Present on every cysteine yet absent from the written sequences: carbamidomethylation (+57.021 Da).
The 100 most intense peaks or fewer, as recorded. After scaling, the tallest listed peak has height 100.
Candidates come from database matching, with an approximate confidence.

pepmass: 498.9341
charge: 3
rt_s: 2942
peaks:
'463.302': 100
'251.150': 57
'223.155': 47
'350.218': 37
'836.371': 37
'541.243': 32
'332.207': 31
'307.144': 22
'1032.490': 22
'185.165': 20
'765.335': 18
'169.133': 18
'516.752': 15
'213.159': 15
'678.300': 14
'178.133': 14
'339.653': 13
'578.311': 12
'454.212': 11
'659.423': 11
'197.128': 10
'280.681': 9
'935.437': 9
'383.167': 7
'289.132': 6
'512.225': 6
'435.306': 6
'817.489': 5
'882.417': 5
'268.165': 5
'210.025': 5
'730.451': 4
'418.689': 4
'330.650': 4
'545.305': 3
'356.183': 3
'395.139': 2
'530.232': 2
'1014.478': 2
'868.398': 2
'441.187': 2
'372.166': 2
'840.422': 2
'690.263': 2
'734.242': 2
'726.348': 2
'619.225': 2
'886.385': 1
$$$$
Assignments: y2 = 307.144, y3 = 454.212, y4 = 541.243, y5 = 678.300, y5++ = 339.653, y6 = 765.335, y6++ = 383.167, y7 = 836.371, y7++ = 418.689, y8 = 935.437, y9 = 1032.490, y9++ = 516.752, b2 = 251.150, b3 = 350.218, b4 = 463.302, b5++ = 280.681, b6 = 659.423, b7 = 730.451, b8 = 817.489, y2-H2O = 289.132, y5-H2O++ = 330.650, y9-H2O = 1014.478, b3-H2O = 332.207, a2 = 223.155, a4 = 435.306, int PV-CO = 169.133, int LV-CO = 185.165, int PV = 197.128, int LV = 213.159, int PVA = 268.165, int HSF = 372.166, int SFC = 395.139
Leading candidate: HLVLPVASHSFCK [confident, 99%]
Mods: only the fixed ones
Chemical formula: C68H107N19O17S
Monoisotopic mass: 1493.7813 Da
Precursor mass error: -0.6 ppm
Matched intensity: 90%
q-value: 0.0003
Protein match: Haptoglobin-like (LOC106598822, A0A1S3R0A6)
Location: 200-212
Order not shown by the fragments: H1-L2, C12-K13

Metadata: Source species: Salmo salar. Sample conditions: material: blood plasma. The digest was prepared with trypsin. Data were collected on Q Exactive.